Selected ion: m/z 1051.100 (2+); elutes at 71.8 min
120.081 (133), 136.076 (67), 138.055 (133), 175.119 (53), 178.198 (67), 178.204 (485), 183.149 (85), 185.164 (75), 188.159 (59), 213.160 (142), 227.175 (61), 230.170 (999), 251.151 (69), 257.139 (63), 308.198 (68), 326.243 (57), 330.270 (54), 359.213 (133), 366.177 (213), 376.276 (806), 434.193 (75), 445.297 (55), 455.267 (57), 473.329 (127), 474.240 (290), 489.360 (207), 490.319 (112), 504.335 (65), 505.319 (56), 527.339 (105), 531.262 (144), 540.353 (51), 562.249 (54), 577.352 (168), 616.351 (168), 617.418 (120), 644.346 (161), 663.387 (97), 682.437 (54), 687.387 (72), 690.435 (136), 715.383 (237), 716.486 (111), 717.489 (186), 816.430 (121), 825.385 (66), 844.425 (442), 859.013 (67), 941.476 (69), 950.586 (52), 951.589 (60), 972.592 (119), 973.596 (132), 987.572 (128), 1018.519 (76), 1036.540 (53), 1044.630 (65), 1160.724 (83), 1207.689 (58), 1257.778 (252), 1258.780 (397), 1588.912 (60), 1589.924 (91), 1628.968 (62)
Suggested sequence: [TMT6plex]-EN[Deamidated]GIAEPPIFLLSNK[TMT6plex]
Reliability: fair, 65%
Not ruled out: [TMT6plex]-EN[Deamidated]GIAEPPIFLISNK[TMT6plex] (speculative, 30%)
The sequence fits with Ile and with Leu.
Measured neutral mass: 2100.185 Da
Annotation, taking the likeliest candidate: 376.276 y1 | 490.319 y2 | 577.352 y3 | 690.435 y4 | 950.586 y6 | 1160.724 y8 | 1257.778 y9 | 359.213 b1 | 474.240 b2 | 531.262 b3 | 644.346 b4 | 715.383 b5 | 844.425 b6 | 941.476 b7 | 616.351 a4 | 687.387 a5 | 816.430 a6 | 308.198 internal PPI | 455.267 internal PPIF | 120.081 imm(F) | 230.170 intact tag | 951.589 y6 isotope

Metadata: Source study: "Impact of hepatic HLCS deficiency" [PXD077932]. Sample species: Mus musculus. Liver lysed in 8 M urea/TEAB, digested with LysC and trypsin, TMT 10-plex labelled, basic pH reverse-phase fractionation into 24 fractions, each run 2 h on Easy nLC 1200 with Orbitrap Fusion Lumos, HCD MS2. Sample conditions: run type: fraction series; material: liver; genotype: Hlcs floxed; time: 24 h fasted; tmt mix: eGFP-injected control and iCre-injected Hlcs liver knockout; fraction: 5. The peptides result from digestion with trypsin. Peptides were fragmented with HCD and the spectra were recorded on Orbitrap Fusion Lumos.